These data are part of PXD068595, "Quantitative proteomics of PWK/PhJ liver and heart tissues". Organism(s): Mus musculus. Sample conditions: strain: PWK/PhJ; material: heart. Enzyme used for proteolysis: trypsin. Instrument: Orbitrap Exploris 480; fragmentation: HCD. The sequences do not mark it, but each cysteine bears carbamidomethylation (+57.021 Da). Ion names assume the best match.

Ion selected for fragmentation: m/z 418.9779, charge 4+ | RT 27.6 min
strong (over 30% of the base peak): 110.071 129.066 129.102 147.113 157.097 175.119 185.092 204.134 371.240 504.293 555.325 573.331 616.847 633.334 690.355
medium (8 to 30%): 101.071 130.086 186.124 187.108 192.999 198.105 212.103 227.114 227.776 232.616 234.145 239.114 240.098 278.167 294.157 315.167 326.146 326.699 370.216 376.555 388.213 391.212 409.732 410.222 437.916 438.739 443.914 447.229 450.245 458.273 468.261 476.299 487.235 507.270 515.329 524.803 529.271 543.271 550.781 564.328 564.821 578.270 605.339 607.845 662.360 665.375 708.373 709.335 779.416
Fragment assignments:
  175.119 y1 +R
  371.240 y3 +PV
  186.124 y3 2+
  458.273 y4 +S
  555.325 y5 +P
  278.167 y5 2+
  779.416 y7 +HS
  468.261 y8 2+ +R
  524.803 y9 2+ +I
  573.331 y10 2+ +P
  616.847 y11 2+ +S
  665.375 y12 2+ +P
  443.914 y12 3+
  564.328 y10-H2O 2+
  564.821 y10-NH3 2+
  607.845 y11-H2O 2+
  239.114 b2-H2O
  240.098 b2-NH3
  326.146 b3-H2O
  438.739 b8-H2O 2+
  507.270 b9-H2O 2+
  550.781 b10-H2O 2+
  101.071 a1
  157.097 internal SP-CO
  185.092 internal SP
  110.071 immonium H
ID: QQSPSPIRHSPSPVR
Confidence: secure, 99%
Alternative assignments: none
Taxon: Mus musculus
Residues whose order the peaks leave open: Q1-S3, H9-S10, P13-V14
Probably mixed in: SRFLEGK (2+), giving y1 147.113, y2 204.134, b3 391.212, b4 504.293, b5 633.334, b6 690.355